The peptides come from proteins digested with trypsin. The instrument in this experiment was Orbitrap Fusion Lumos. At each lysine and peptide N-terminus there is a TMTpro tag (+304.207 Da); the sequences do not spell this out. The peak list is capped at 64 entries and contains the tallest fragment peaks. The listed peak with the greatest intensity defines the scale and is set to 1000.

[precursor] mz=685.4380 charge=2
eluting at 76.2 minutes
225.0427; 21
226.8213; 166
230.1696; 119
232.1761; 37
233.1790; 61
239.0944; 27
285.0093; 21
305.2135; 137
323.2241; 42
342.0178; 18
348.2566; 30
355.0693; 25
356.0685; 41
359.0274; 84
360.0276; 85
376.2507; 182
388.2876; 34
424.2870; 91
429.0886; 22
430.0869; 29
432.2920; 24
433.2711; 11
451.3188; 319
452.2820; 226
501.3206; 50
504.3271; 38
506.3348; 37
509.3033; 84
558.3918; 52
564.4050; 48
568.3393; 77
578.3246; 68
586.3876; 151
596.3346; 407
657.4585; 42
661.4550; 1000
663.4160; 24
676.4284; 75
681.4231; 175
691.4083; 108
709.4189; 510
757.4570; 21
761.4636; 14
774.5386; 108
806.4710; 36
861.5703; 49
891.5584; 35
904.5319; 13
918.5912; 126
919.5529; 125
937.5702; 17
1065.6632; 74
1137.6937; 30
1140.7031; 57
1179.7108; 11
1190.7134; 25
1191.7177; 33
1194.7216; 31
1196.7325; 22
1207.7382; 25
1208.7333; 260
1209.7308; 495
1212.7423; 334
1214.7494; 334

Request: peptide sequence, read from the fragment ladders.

The precursor, m/z 685.4380 with charge state 2+, has neutral mass 1368.861 Da.

Starting from water plus a proton (19.018), the y series reads from the C-terminus:
y1 451.3188: +432.3010 = K(+304.21)
y2 564.4050: +113.0862 = L/I
y3 661.4550: +97.0500 = P
y4 774.5386: +113.0836 = L/I
y5 861.5703: +87.0317 = S
y6 918.5912: +57.0209 = G
Interval from the last y ion to the full peptide (MH+): 451.28 = F with the terminal +304.21

For the b series, read from the N-terminus and start from a proton (1.007):
b1 452.2820: +451.2747 = F with the terminal +304.21
b2 509.3033: +57.0213 = G
b3 596.3346: +87.0313 = S
b4 709.4189: +113.0843 = L/I
b5 806.4710: +97.0521 = P
b6 919.5529: +113.0819 = L/I
Last b ion to whole peptide (MH+, less water): 432.31 = K(+304.21)

The sequence assigned to this spectrum is FGSLPLK, and its computed mass is 1368.863 Da. The steps do not tell L from I, so the letters chosen there are not shown by the ladders.

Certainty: 0.99
Explained peaks: y3 (661.4550), b4 (709.4189), b3 (596.3346), y1 (451.3188), b1 (452.2820), a4 (681.4231), tag ion (305.2135), y6 (918.5912), b6 (919.5529), b4-H2O (691.4083), y4 (774.5386), a1 (424.2870), b2 (509.3033), a3 (568.3393), parent-H2O++ (676.4284), b3-H2O (578.3246), y5 (861.5703), y2 (564.4050), b5 (806.4710), a6 (891.5584)